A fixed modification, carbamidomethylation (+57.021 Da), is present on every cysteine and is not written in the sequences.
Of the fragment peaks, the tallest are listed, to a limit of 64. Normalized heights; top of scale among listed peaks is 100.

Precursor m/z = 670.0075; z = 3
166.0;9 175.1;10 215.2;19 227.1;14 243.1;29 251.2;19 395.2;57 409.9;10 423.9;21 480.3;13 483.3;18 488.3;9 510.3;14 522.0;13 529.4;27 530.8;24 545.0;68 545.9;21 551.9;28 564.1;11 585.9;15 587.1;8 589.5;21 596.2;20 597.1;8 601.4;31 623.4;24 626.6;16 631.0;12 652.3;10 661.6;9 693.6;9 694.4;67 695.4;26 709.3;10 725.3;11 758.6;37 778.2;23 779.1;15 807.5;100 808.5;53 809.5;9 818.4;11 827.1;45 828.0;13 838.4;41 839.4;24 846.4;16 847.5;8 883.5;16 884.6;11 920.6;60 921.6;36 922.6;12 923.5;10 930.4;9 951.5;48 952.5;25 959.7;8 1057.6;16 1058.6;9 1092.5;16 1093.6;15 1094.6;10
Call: IELHDDDIHLIALDGYR (firm, 99%)
Calculated monoisotopic mass: 2007.0062 Da | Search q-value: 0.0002 | Stretches of unproven order: I1-E2, G15-Y16
Fragment matches:
166.0;9(unassigned) 175.1;10(y1) 215.2;19(a2) 227.1;14(unassigned) 243.1;29(unassigned) 251.2;19(unassigned) 395.2;57(y3) 409.9;10(unassigned) 423.9;21(unassigned) 480.3;13(unassigned) 483.3;18(unassigned) 488.3;9(unassigned) 510.3;14(y4) 522.0;13(unassigned) 529.4;27(y9(2+)) 530.8;24(unassigned) 545.0;68(b9(2+)) 545.9;21(unassigned) 551.9;28(unassigned) 564.1;11(unassigned) 585.9;15(y10(2+)) 587.1;8(unassigned) 589.5;21(unassigned) 596.2;20(unassigned) 597.1;8(unassigned) 601.4;31(b10(2+)) 623.4;24(y5) 626.6;16(unassigned) 631.0;12(unassigned) 652.3;10(unassigned) 661.6;9(unassigned) 693.6;9(b12(2+)) 694.4;67(y6) 695.4;26(y6 13C) 709.3;10(unassigned) 725.3;11(unassigned) 758.6;37(y13(2+)) 778.2;23(unassigned) 779.1;15(unassigned) 807.5;100(y7) 808.5;53(y7 13C) 809.5;9(unassigned) 818.4;11(unassigned) 827.1;45(y14(2+)) 828.0;13(unassigned) 838.4;41(b7) 839.4;24(b7 13C) 846.4;16(unassigned) 847.5;8(unassigned) 883.5;16(y15(2+)) 884.6;11(unassigned) 920.6;60(y8) 921.6;36(y8 13C) 922.6;12(unassigned) 923.5;10(unassigned) 930.4;9(unassigned) 951.5;48(b8) 952.5;25(b8 13C) 959.7;8(unassigned) 1057.6;16(y9) 1058.6;9(y9 13C) 1092.5;16(unassigned) 1093.6;15(unassigned) 1094.6;10(unassigned)

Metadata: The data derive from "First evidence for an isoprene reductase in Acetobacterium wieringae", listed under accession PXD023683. Sample details: organism: enrichment culture (Acetobacterium wieringae and Comamonas sp.); material: cells; medium: H2/bicarbonate minimal medium; treatment: isoprene; time: 10 days. Enzyme: trypsin. The peptide ions were fragmented by HCD; the mass spectrometer was Orbitrap Fusion Lumos. Fragments were measured at unit resolution, so match them within 0.5 m/z.